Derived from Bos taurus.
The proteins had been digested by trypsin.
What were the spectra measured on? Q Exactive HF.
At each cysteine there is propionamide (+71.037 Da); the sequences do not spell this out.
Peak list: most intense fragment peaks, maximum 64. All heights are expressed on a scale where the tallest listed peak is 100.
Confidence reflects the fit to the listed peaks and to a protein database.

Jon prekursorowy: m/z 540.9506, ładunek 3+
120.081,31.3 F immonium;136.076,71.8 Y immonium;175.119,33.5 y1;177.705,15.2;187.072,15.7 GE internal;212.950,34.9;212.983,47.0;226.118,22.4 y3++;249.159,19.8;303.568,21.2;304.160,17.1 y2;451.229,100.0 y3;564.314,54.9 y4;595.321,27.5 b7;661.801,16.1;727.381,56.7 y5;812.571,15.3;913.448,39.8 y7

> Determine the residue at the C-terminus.
Arginine, i.e. R.

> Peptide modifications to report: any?
No modification to report.

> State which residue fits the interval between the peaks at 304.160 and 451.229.
Gap: 147.069 | Match: phenylalanine (F) | Residue mass: 147.068

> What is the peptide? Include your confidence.
LAGPQAGLGEYLFER 0.99